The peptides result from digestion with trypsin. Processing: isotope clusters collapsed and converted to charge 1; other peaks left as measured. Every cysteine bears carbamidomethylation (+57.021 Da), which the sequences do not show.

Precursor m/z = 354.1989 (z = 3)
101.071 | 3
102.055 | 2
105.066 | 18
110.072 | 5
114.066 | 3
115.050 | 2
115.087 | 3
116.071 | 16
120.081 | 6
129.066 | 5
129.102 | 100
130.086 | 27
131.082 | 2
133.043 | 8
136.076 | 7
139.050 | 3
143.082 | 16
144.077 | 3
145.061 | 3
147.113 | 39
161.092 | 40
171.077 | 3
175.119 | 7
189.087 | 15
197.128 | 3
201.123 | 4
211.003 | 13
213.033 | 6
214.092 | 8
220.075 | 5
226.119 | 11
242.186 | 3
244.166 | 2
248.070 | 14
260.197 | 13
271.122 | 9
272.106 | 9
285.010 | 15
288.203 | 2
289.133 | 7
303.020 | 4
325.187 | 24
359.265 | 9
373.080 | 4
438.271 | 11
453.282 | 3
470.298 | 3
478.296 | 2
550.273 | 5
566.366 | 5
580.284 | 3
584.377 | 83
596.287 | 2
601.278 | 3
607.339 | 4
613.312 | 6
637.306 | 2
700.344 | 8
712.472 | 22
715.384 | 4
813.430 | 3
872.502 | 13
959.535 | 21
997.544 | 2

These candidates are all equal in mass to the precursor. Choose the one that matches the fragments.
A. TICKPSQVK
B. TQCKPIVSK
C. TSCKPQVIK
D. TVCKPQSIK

C

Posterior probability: 99%
Fragment matches: 147.11 is y1 | 260.20 is y2 | 359.27 is y3 | 244.17 is y4++ | 584.38 is y5 | 712.47 is y6 | 872.50 is y7 | 959.54 is y8 | 189.09 is b2 | 129.10 is y1-H2O | 130.09 is y1-NH3 | 242.19 is y2-H2O | 470.30 is y4-NH3 | 171.08 is b2-H2O | 161.09 is a2 | 220.08 is SC-CO internal | 226.12 is PQ internal | 248.07 is SC internal | 289.13 is CK internal | 325.19 is PQV internal | 438.27 is PQVI internal | 453.28 is KPQV internal | 101.07 is imm Q | 133.04 is imm C(cam)